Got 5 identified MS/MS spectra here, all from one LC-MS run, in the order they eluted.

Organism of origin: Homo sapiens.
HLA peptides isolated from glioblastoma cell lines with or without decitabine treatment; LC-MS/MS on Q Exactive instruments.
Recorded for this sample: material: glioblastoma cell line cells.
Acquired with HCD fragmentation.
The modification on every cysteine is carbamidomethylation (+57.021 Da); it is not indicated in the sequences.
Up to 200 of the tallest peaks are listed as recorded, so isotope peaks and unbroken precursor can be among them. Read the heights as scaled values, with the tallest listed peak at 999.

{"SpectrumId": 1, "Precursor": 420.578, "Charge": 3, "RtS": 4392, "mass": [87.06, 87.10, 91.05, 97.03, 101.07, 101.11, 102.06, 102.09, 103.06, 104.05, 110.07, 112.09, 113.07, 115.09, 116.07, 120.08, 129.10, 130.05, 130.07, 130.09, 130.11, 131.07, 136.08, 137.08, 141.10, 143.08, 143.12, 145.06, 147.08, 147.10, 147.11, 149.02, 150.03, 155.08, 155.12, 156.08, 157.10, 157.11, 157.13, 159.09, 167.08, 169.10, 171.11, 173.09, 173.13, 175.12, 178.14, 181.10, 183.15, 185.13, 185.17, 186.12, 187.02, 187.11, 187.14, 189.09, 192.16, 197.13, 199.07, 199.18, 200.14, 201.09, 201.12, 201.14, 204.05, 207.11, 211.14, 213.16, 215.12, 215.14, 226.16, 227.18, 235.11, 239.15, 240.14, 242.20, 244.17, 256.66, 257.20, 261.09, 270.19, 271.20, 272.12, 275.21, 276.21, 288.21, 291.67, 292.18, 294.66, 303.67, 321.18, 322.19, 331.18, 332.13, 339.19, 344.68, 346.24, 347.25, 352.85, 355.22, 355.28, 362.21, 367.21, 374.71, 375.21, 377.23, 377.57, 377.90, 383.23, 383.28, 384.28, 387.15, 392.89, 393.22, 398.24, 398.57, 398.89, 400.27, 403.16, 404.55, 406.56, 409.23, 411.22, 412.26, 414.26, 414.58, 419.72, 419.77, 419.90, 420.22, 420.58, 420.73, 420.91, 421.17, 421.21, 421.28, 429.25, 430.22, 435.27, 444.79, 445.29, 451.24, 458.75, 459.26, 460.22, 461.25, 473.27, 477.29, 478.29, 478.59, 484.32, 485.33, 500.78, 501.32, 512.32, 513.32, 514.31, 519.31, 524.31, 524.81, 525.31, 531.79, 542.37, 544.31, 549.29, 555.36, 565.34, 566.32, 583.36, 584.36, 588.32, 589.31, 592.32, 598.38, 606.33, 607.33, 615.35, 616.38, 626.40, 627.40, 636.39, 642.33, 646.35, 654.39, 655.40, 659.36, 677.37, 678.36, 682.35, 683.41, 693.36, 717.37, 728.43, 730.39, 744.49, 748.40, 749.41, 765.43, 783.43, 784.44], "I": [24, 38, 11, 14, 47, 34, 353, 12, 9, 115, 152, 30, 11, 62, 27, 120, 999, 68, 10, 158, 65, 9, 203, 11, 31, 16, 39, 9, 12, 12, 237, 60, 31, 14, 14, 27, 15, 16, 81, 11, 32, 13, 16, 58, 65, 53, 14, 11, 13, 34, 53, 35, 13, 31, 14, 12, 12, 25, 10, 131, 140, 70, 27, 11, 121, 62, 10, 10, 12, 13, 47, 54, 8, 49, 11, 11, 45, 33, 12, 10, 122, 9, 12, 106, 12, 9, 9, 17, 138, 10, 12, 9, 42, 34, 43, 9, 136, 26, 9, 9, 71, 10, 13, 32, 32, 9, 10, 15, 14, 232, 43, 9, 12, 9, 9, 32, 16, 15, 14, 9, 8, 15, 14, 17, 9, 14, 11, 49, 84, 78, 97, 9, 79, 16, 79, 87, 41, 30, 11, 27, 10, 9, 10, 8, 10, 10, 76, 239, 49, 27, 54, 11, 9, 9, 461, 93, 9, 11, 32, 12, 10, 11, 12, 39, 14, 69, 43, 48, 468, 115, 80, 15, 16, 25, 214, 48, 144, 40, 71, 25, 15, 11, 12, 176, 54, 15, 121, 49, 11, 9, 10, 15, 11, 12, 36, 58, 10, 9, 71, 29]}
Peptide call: RLIEAAEMAKK [99%]
Modifications: none
Interpreted peaks:
m/z 129.10: y1-H2O
m/z 583.36: b5
m/z 512.32: b4
m/z 102.06: imm E
m/z 477.29: y4
m/z 147.11: y1
m/z 383.28: b3
m/z 606.33: y5
m/z 654.39: b6
m/z 130.09: y1-NH3
m/z 200.14: int(AK)
m/z 294.66: y5-H2O++
m/z 346.24: y3
m/z 199.18: int(LI-CO)
m/z 270.19: b2
m/z 677.37: y6
m/z 104.05: imm M
m/z 584.36: b5 13C
m/z 275.21: y2
m/z 420.58: precursor+++
m/z 513.32: b4 13C
m/z 588.32: y5-H2O
m/z 420.91: precursor+++ 13C
m/z 783.43: b7
m/z 626.40: a6
m/z 355.28: a3
m/z 201.09: int(EA)
m/z 555.36: a5
m/z 115.09: int(AA-CO)
m/z 748.40: y7
m/z 173.09: int(EA-CO)
m/z 655.40: b6 13C
m/z 484.32: a4
m/z 227.18: int(LI)
m/z 239.15: y4++
m/z 478.29: y4 13C
m/z 607.33: y5 13C
m/z 384.28: b3 13C
m/z 339.19: y6++
m/z 331.18: int(MAK)
m/z 101.11: imm K
m/z 332.13: int(AEM)
m/z 256.66: b4++
m/z 374.71: y7++
m/z 112.09: imm R-NH3
m/z 430.22: y8-H2O++
m/z 784.44: b7 13C
m/z 347.25: y3 13C
m/z 627.40: a6 13C
m/z 292.18: b5++
m/z 143.08: int(AA)
m/z 636.39: b6-H2O
m/z 659.36: y6-H2O
m/z 414.58: precursor-H2O+++
m/z 730.39: y7-H2O
m/z 257.20: y2-H2O
m/z 272.12: int(EAA)
m/z 276.21: y2 13C
m/z 201.14: int(AK) 13C
m/z 242.20: a2
m/z 485.33: a4 13C
m/z 460.22: int(EMAK)
m/z 303.67: y5++
m/z 261.09: int(EM)
m/z 749.41: y7 13C
m/z 271.20: b2 13C
m/z 103.06: imm E 13C
m/z 765.43: b7-H2O

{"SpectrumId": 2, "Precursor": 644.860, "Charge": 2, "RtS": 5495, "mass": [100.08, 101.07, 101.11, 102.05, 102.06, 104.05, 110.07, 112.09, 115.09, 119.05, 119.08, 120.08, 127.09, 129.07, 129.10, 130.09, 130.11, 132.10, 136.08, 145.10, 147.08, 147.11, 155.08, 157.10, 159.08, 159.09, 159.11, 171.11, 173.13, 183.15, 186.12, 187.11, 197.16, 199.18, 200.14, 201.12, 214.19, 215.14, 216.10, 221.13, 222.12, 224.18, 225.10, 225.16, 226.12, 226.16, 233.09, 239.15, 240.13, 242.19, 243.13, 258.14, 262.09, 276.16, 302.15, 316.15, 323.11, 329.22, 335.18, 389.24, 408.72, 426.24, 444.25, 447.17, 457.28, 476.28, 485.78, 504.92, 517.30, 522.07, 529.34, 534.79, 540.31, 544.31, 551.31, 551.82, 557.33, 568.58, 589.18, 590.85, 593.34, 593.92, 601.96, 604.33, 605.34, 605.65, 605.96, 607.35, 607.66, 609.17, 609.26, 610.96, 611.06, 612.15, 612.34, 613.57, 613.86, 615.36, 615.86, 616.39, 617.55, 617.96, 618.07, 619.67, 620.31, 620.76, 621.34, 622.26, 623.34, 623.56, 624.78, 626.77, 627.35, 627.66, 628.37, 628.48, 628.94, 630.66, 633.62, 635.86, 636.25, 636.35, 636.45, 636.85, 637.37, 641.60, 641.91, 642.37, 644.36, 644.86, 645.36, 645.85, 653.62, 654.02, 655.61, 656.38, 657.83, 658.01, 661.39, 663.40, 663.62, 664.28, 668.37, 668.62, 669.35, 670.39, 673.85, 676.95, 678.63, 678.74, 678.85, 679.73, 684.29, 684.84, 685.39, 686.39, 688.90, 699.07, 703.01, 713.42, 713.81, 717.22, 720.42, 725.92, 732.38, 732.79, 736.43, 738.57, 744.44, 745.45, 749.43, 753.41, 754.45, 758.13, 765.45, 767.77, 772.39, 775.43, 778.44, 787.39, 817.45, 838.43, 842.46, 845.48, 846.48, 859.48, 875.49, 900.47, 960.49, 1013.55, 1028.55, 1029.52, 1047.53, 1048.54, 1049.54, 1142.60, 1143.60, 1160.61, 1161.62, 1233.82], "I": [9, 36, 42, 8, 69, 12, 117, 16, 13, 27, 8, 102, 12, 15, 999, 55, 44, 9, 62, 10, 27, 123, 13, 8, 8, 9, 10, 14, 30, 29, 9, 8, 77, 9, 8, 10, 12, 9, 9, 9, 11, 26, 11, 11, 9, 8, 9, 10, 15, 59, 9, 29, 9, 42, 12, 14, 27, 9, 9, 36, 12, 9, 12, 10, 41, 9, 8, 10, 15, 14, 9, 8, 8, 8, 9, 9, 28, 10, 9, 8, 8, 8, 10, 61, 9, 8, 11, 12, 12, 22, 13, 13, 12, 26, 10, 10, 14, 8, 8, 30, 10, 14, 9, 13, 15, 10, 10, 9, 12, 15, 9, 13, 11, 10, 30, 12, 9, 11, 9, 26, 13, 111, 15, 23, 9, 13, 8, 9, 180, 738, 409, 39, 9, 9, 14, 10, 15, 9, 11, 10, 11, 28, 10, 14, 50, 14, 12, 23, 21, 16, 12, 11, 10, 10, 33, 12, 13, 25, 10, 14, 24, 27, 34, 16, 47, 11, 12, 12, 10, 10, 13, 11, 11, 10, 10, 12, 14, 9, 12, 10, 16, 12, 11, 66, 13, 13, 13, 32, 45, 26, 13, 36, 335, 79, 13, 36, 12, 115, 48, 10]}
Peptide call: KISDIQSQLEK [99%]
Modifications: none
Interpreted peaks:
m/z 129.10: y1-H2O
m/z 644.86: precursor++
m/z 1047.53: y9
m/z 147.11: y1
m/z 1160.61: y10
m/z 636.35: precursor-NH3++
m/z 1048.54: y9 13C
m/z 102.06: imm E
m/z 845.48: y7
m/z 604.33: y5
m/z 242.19: b2
m/z 130.09: y1-NH3
m/z 1161.62: y10 13C
m/z 732.38: y6
m/z 960.49: y8
m/z 130.11: y1-H2O 13C
m/z 276.16: y2
m/z 101.11: a1
m/z 1142.60: b10
m/z 389.24: y3
m/z 1029.52: y9-H2O
m/z 101.07: imm Q
m/z 685.39: b6
m/z 900.47: b8
m/z 258.14: y2-H2O
m/z 557.33: b5
m/z 635.86: precursor-H2O++
m/z 1013.55: b9
m/z 224.18: b2-H2O
m/z 636.85: precursor-NH3++ 13C
m/z 517.30: y4
m/z 316.15: int(ISD)
m/z 1049.54: y9 13C2
m/z 846.48: y7 13C
m/z 686.39: b6 13C
m/z 444.25: b4
m/z 214.19: a2
m/z 1143.60: b10 13C
m/z 225.16: b2-NH3
m/z 668.37: b6-NH3
m/z 329.22: b3
m/z 426.24: b4-H2O
m/z 540.31: b5-NH3

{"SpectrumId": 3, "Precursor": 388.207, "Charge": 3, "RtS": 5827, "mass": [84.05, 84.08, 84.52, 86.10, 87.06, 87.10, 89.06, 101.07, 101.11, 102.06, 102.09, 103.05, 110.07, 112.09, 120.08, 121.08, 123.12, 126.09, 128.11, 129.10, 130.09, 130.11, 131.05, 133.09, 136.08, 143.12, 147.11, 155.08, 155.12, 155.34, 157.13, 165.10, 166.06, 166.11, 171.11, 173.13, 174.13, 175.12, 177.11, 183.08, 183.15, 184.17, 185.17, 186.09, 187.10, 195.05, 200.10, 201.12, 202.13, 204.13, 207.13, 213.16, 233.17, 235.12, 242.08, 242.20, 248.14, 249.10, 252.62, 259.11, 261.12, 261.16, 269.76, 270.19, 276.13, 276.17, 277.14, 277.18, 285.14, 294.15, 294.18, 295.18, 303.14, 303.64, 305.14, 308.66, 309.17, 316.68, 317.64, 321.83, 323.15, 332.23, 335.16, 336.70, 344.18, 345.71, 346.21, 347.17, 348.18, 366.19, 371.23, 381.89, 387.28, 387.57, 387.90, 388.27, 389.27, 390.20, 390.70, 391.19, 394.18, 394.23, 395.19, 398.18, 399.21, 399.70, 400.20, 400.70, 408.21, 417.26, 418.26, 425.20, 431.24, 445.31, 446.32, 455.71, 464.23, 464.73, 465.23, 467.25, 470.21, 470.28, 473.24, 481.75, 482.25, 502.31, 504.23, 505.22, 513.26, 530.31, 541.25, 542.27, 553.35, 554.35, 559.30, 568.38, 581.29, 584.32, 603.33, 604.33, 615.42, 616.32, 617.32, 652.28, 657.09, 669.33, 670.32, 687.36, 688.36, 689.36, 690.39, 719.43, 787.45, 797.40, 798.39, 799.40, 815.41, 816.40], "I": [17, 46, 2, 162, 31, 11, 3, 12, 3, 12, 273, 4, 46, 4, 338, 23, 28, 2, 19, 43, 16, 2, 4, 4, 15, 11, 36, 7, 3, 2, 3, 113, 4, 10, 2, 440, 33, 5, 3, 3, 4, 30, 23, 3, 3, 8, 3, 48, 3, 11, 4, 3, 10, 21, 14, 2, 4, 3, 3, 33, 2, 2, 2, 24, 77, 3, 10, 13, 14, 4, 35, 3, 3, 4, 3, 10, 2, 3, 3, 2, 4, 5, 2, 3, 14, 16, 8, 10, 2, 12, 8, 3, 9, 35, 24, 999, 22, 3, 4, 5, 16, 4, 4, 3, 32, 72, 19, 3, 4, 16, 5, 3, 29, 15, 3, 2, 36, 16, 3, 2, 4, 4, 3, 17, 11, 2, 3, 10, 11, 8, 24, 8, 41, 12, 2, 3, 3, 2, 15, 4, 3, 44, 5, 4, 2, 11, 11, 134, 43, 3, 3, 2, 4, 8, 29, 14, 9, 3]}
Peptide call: SLFQAGQHFK [99%]
Modifications: none
Interpreted peaks:
m/z 173.13: a2
m/z 120.08: imm F
m/z 86.10: imm L/I
m/z 687.36: y6
m/z 276.13: int(FQ)
m/z 399.70: y7-NH3++
m/z 201.12: b2
m/z 84.08: imm K-NH3
m/z 110.07: imm H
m/z 616.32: y5
m/z 129.10: y1-H2O
m/z 688.36: y6 13C
m/z 147.11: y1
m/z 294.18: y2
m/z 174.13: a2 13C
m/z 431.24: y3
m/z 798.39: y7-NH3
m/z 121.08: imm F 13C
m/z 400.20: y7-NH3++ 13C
m/z 84.05: imm Q-NH3
m/z 481.75: y8++
m/z 130.09: y1-NH3
m/z 394.18: int(AGQH)
m/z 344.18: y6++
m/z 285.14: int(HF)
m/z 799.40: y7-NH3 13C
m/z 101.07: imm Q
m/z 482.25: y8++ 13C
m/z 87.10: imm L/I 13C
m/z 308.66: y5++
m/z 277.14: int(FQ) 13C
m/z 233.17: int(LF-CO)
m/z 347.17: int(FQA)
m/z 815.41: y7
m/z 617.32: y5 13C
m/z 470.21: int(GQHF)
m/z 323.15: int(GQH)
m/z 248.14: int(FQ-CO)
m/z 408.21: y7++
m/z 395.19: int(AGQH) 13C
m/z 473.24: y8-NH3++
m/z 689.36: y6 13C2
m/z 101.11: imm K
m/z 200.10: int(QA)
m/z 400.70: y7-NH3++ 13C2
m/z 295.18: y2 13C
m/z 202.13: b2 13C
m/z 130.11: y1-H2O 13C
m/z 309.17: y5++ 13C
m/z 559.30: y4
m/z 261.16: int(LF)
m/z 348.18: int(FQA) 13C

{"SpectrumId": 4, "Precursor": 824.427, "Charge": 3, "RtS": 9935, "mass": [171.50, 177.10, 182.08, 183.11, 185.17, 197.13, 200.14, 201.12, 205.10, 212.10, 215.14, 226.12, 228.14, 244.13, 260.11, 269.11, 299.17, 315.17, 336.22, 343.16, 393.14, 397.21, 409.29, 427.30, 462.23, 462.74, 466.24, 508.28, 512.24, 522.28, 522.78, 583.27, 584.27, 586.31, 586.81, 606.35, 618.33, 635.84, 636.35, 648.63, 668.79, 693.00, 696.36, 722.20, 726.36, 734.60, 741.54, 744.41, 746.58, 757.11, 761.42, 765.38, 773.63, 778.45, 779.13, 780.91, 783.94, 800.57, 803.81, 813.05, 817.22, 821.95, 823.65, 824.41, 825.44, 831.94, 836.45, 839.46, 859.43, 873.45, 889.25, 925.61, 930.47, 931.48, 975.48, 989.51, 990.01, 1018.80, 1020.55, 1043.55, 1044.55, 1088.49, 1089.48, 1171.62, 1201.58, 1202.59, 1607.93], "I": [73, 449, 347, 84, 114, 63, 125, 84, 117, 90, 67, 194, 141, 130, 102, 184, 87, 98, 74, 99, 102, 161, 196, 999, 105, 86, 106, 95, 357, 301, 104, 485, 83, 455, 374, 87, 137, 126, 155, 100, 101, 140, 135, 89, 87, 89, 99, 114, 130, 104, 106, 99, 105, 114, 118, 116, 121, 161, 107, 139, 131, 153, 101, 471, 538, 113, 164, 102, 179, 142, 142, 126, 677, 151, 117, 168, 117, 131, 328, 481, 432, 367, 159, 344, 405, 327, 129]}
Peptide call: GFGDLKSPAGLQVLNDYLADKSY [99%]
Modifications: none
Interpreted peaks:
m/z 930.47: b10
m/z 583.27: y5
m/z 1043.55: b11
m/z 586.31: b12++
m/z 177.10: a2
m/z 1044.55: b11 13C
m/z 1201.58: y10
m/z 586.81: b12++ 13C
m/z 1088.49: y9
m/z 512.24: y4
m/z 182.08: y1
m/z 1171.62: b12
m/z 1202.59: y10 13C
m/z 522.28: b11++
m/z 226.12: int(PAG)
m/z 269.11: y2
m/z 859.43: y7
m/z 397.21: y3
m/z 636.35: b13++ 13C
m/z 873.45: b9
m/z 228.14: int(QV)
m/z 618.33: b6
m/z 696.36: y6
m/z 244.13: int(DK)
m/z 635.84: b13++
m/z 200.14: int(QV-CO)
m/z 205.10: b2
m/z 522.78: b11++ 13C
m/z 393.14: int(NDY)
m/z 343.16: int(LND)
m/z 315.17: int(ADK)
m/z 299.17: int(GLQ)

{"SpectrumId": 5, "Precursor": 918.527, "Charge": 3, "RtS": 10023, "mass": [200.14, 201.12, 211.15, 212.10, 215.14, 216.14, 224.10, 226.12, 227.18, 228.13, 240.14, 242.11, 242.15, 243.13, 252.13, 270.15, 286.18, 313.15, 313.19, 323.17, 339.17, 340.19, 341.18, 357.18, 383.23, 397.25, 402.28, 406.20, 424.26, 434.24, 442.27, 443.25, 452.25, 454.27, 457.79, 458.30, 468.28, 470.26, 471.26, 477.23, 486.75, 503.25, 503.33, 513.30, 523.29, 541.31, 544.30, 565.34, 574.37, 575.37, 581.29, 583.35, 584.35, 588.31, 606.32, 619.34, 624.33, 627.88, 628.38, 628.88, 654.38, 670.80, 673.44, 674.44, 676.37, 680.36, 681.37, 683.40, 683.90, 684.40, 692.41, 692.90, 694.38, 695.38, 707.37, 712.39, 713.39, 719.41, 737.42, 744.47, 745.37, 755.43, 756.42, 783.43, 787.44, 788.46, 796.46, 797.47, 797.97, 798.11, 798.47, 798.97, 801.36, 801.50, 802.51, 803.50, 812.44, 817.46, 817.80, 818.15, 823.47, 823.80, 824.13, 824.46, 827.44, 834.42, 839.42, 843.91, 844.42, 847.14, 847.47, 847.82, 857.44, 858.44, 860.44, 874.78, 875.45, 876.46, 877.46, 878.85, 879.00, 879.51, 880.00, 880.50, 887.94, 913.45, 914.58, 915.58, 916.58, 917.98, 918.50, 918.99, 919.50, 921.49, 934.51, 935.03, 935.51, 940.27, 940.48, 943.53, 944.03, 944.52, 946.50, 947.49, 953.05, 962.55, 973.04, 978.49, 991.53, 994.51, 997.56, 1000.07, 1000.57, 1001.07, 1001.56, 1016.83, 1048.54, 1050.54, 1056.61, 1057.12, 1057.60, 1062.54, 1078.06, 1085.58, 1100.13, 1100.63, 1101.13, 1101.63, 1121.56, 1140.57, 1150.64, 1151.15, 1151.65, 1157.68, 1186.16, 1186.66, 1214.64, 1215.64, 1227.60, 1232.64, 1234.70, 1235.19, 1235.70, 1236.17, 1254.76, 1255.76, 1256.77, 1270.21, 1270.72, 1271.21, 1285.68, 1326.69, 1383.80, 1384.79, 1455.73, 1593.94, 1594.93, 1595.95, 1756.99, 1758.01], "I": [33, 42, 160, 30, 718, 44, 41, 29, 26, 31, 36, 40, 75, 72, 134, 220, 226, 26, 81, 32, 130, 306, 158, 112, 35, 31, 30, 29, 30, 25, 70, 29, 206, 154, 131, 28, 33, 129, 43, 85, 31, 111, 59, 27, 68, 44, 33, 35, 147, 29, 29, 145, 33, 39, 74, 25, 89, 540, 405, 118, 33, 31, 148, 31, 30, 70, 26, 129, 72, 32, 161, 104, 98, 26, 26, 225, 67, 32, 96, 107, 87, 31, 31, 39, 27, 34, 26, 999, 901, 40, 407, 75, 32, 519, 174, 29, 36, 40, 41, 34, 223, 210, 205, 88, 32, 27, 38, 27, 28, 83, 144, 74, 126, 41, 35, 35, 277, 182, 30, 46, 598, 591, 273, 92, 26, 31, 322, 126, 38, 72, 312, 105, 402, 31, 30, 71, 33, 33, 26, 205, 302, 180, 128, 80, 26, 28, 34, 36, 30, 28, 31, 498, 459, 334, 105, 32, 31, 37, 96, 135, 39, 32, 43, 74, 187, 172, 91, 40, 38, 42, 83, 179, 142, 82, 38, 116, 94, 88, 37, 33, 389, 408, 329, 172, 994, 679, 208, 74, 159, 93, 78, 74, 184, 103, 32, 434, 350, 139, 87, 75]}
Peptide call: TLAPATSILEYPIEPSGVLGAVATKVR [99%]
Modifications: none
Interpreted peaks:
m/z 797.47: y16++
m/z 1254.76: y13
m/z 797.97: y16++ 13C
m/z 215.14: b2
m/z 1255.76: y13 13C
m/z 879.00: y17++
m/z 879.51: y17++ 13C
m/z 627.88: y13++
m/z 801.50: y8
m/z 1000.07: y19++
m/z 1000.57: y19++ 13C
m/z 1593.94: y16
m/z 1235.19: y24++ 13C
m/z 798.47: y16++ 13C2
m/z 628.38: y13++ 13C
m/z 1234.70: y24++
m/z 1594.93: y16 13C
m/z 1001.07: y19++ 13C2
m/z 1235.70: y24++ 13C2
m/z 914.58: y9
m/z 340.19: int(PIE)
m/z 944.03: y18++ 13C
m/z 880.00: y17++ 13C2
m/z 286.18: b3
m/z 823.47: y24+++
m/z 270.15: int(PAT)
m/z 823.80: y24+++ 13C
m/z 1256.77: y13 13C2
m/z 824.13: y24+++ 13C2
m/z 943.53: y18++
m/z 1100.13: y21++
m/z 1383.80: y14
m/z 1151.15: y22++ 13C
m/z 802.51: y8 13C
m/z 1100.63: y21++ 13C
m/z 692.41: y14++
m/z 211.15: int(PI)
m/z 1270.72: y25++ 13C
m/z 341.18: int(APAT)
m/z 454.27: b5
m/z 673.44: y6
m/z 574.37: y5
m/z 583.35: int(PATSIL)
m/z 1151.65: y22++ 13C2
m/z 1595.95: y16 13C2
m/z 252.13: int(PAT-H2O)
m/z 457.79: y9++
m/z 470.26: int(PATSI)
m/z 683.40: y14-H2O++
m/z 915.58: y9 13C
m/z 628.88: y13++ 13C2
m/z 357.18: int(PATS)
m/z 503.25: int(LEYP)
m/z 744.47: y7
m/z 1001.56: y19++ 13C3
m/z 692.90: y14++ 13C
m/z 1384.79: y14 13C
m/z 737.42: b8-H2O
m/z 1056.61: y20++
m/z 1271.21: y25++ 13C2
m/z 880.50: y17++ 13C3
m/z 1101.13: y21++ 13C2
m/z 624.33: b7-H2O
m/z 1756.99: y17
m/z 847.14: y25+++
m/z 1150.64: y22++
m/z 242.15: int(LGA)
m/z 1758.01: y17 13C
m/z 798.97: y16++ 13C3
m/z 1270.21: y25++
m/z 243.13: int(LE)
m/z 935.03: y18-NH3++
m/z 503.33: y4
m/z 216.14: b2 13C
m/z 471.26: int(PATSI) 13C
m/z 201.12: int(SI)
m/z 224.10: int(PSG-H2O)
m/z 242.11: int(PSG)
m/z 1101.63: y21++ 13C3
m/z 1186.16: y23++
m/z 240.14: int(APA)
m/z 383.23: b4
m/z 788.46: y16-H2O++
m/z 997.56: b10
m/z 755.43: b8
m/z 228.13: int(GAV)
m/z 674.44: y6 13C
m/z 402.28: y3
m/z 934.51: y18-H2O++
m/z 406.20: int(LEY)
m/z 575.37: y5 13C
m/z 443.25: int(SILE)
m/z 458.30: y9++ 13C
m/z 227.18: int(IL)